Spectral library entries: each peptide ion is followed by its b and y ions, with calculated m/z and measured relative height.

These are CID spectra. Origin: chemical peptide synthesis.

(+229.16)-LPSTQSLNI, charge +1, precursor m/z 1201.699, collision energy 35
1070.6044/999 "b8"; 859.4520/939 "y8"; 956.5614/739 "b7"; 843.4774/609 "b6"; 756.4453/430 "b5"; 628.3867/150 "b4";
527.3391/100 "b3"; 343.2543/80 "b1"; 675.3672/50 "y6"; 440.3070/20 "b2"; 574.3195/10 "y5"

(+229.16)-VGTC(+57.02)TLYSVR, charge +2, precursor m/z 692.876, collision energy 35
1056.5143/999 "y9"; 861.4702/509 "b6"; 1024.5334/390 "b7"; 647.3384/300 "b4"; 329.2386/290 "b1"; 748.3861/270 "b5";
1111.5656/230 "b8"; 1210.6339/200 "b9"; 898.4451/160 "y7"; 524.2827/150 "y4"; 999.4928/150 "y8"; 637.3668/140 "y5";
386.2601/110 "b2"; 487.3078/110 "b3"; 738.4145/100 "y6"; 361.2194/70 "y3"; 528.7607/40 "y9++"; 274.1874/30 "y2";
369.7109/20 "y6++"; 449.7262/20 "y7++"; 500.2500/20 "y8++"

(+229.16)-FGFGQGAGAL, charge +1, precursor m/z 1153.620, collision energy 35
1022.5257/999 "b9"; 894.4671/689 "b7"; 951.4886/609 "b8"; 766.4086/549 "b5"; 823.4300/450 "b6"; 581.3285/230 "b3";
638.3500/170 "b4"; 434.2601/90 "b2"; 377.2386/60 "b1"; 777.3890/50 "y9"; 573.2991/10 "y7"; 720.3675/10 "y8"

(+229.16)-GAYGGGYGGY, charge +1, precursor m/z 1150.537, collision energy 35
855.4199/999 "b7"; 912.4413/799 "b8"; 969.4628/779 "b9"; 692.3565/729 "b6"; 521.2921/480 "b3"; 635.3350/380 "b5";
578.3136/340 "b4"; 358.2288/180 "b2"; 793.3151/70 "y8"; 630.2518/30 "y7"; 864.3522/30 "y9"; 459.1874/10 "y4"

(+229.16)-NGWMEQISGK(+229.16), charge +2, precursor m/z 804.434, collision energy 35
520.3292/999 "y3"; 761.4719/749 "y5"; 975.4556/639 "b6"; 1021.5549/629 "y7"; 587.3139/579 "b3"; 847.3970/579 "b5";
633.4133/539 "y4"; 1088.5397/529 "b7"; 890.5145/509 "y6"; 718.3544/430 "b4"; 376.2757/390 "y1"; 433.2972/380 "y2";
1264.6558/290 "y9"; 344.2131/280 "b1"; 1175.5717/270 "b8"; 401.2346/210 "b2"; 1207.6343/130 "y8"; 604.3207/110 "y8++";
1232.5931/110 "b9"; 632.8315/30 "y9++"

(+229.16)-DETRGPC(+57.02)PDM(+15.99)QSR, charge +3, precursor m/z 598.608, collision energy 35
629.2902/999 "b9++"; 660.7928/400 "y11++"; 474.2397/300 "b2"; 537.2449/300 "y4"; 366.1979/100 "b4++"; 523.2504/100 "b7++";
571.7767/100 "b8++"

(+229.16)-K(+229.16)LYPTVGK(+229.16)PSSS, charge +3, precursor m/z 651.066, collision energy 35
432.2914/999 "b3++"; 788.0155/410 "b8++"; 1088.6149/380 "y9"; 350.7597/320 "b2++"; 791.4460/270 "y6"; 531.3416/250 "b5++";
580.8758/210 "b6++"; 587.4281/190 "b1"; 863.5755/190 "b3"; 544.8111/150 "y9++"; 294.2177/120 "b1++"; 280.1139/100 "y3";
890.5145/100 "y7"; 609.3865/80 "b7++"; 377.1667/70 "y4"; 700.5121/70 "b2"; 991.5621/60 "y8"; 734.4246/50 "y5";
480.8178/40 "b4++"; 626.3428/30 "y10++"; 1251.6782/30 "y10"; 1061.6759/20 "b5"; 496.2847/10 "y8++"; 836.5419/10 "b9++";
880.0579/10 "b10++"; 1160.7444/10 "b6"; 1364.7623/10 "y11"

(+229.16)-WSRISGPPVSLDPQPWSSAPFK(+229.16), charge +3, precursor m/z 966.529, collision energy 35
762.9222/999 "b12++"; 1373.7415/310 "y10"; 620.3969/130 "y3"; 875.4779/110 "b14++"; 1148.6301/110 "y8"; 1139.5945/70 "b19++";
865.4981/60 "y6"; 1524.8372/60 "b12"; 376.2757/50 "y1"; 605.3507/30 "b9++"; 687.3744/30 "y10++"; 691.4340/30 "y4";
705.4088/30 "b11++"; 778.4661/30 "y5"; 916.5202/30 "b6"; 1017.0439/30 "b16++"; 574.8187/20 "y8++"; 648.8668/20 "b10++";
924.0043/20 "b15++"; 943.0065/20 "y15++"; 1060.5599/20 "b17++"; 1209.6942/20 "b9"; 1409.8103/20 "b11"; 744.8879/10 "y11++";
859.4988/10 "b5"; 894.4801/10 "y14++"; 1020.0436/10 "y17++"; 1051.5774/10 "y7"; 1063.5596/10 "y18++"; 1104.0759/10 "b18++";
1296.7262/10 "b10"; 1749.9485/10 "b14"

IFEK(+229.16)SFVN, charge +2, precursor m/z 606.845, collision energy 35
540.8182/999 "b7++"; 981.5607/310 "b6"; 491.2840/220 "b6++"; 476.7687/160 "y6++"; 550.3029/160 "y7++"; 747.4603/150 "b4";
952.5301/120 "y6"; 232.1292/100 "y2"; 823.4875/100 "y5"; 466.2296/70 "y4"; 1080.6292/70 "b7"; 261.1598/60 "b2";
379.1976/60 "y3"; 834.4922/60 "b5"; 374.2338/50 "b4++"; 390.2024/30 "b3"; 412.2474/30 "y5++"; 417.7498/30 "b5++"

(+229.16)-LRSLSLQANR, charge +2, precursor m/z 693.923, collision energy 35
1212.7262/999 "b9"; 606.8668/651 "b9++"; 888.4897/604 "y8"; 586.3874/395 "b3"; 499.3554/349 "b2"; 1027.6461/349 "b7";
549.8453/325 "b8++"; 514.3267/302 "b7++"; 522.7991/209 "y9++"; 601.3416/209 "y5"; 1098.6832/209 "b8"; 343.2543/186 "b1";
801.4577/163 "y7"; 488.2576/139 "y4"; 688.3737/139 "y6"; 899.5876/139 "b6"; 360.1990/116 "y3"; 393.7554/70 "b5++";
450.2974/70 "b6++"; 699.4715/70 "b4"; 786.5035/70 "b5"; 1044.5908/46 "y9"; 289.1619/23 "y2"; 401.2325/23 "y7++"

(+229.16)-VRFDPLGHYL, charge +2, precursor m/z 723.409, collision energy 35
747.4351/999 "b4"; 576.3298/829 "b8++"; 657.8615/719 "b9++"; 699.3824/629 "y6"; 1014.5934/130 "b7"; 957.5719/80 "b6";
507.8003/50 "b7++"; 432.2242/40 "y3"; 489.2456/40 "y4"; 1151.6523/40 "b8"; 602.3297/30 "y5"; 479.2896/20 "b6++";
485.3397/20 "b2"; 632.4081/20 "b3"; 1117.5789/20 "y9"; 295.1652/10 "y2"; 814.4094/10 "y7"; 844.4879/10 "b5"

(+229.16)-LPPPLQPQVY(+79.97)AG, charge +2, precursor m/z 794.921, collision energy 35
875.5552/999 "b6"; 714.2858/709 "y6"; 747.4966/210 "b5"; 343.2543/140 "b1"; 1246.5868/140 "y11"; 1199.7350/100 "b9";
1100.6665/80 "b8"; 842.3444/50 "y7"; 489.1745/40 "y4"; 390.1061/30 "y3"; 617.2331/30 "y5"; 955.4285/20 "y8";
972.6080/20 "b7"; 1052.4812/20 "y9"; 1149.5341/20 "y10"; 440.3070/10 "b2"; 537.3598/10 "b3"; 634.4125/10 "b4"